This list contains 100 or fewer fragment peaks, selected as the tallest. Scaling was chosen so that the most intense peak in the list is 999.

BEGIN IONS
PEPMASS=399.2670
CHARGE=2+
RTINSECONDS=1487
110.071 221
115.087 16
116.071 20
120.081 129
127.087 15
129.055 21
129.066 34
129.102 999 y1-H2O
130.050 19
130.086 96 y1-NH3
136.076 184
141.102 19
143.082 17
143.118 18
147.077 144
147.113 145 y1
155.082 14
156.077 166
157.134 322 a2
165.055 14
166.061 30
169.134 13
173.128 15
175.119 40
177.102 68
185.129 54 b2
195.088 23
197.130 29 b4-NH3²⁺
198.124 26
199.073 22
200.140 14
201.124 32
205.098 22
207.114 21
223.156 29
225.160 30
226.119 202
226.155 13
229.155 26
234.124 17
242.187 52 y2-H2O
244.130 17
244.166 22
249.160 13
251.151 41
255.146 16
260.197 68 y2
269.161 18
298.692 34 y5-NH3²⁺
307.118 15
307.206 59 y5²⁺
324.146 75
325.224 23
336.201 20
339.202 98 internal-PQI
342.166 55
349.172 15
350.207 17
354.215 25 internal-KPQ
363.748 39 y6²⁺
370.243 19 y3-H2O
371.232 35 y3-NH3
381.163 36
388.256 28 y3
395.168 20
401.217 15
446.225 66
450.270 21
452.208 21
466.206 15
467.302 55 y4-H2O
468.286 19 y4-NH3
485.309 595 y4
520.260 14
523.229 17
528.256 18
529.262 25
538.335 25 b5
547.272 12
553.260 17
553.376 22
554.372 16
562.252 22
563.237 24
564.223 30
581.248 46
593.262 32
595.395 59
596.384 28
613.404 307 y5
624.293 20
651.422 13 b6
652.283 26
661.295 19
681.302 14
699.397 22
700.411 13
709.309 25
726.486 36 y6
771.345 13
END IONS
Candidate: ALKPQIK (near certain, 99%)
Modified residues: none
Monoisotopic mass: 796.5171 Da
Mass error: +3.0 ppm
Share of listed intensity explained: 53%
From protein: ATP synthase F1 subunit epsilon (atp5f1e, F8W3H2)
Protein positions: 26-32
Organism: Danio rerio
Cleavage: one end was not made by the enzyme
Order not fixed by the main ion series: none

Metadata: Taxonomy: Danio rerio. Sample details: material: gut; genotype: wild type. Protease used: trypsin. Instrument: Orbitrap Exploris 480 (fragmentation by HCD).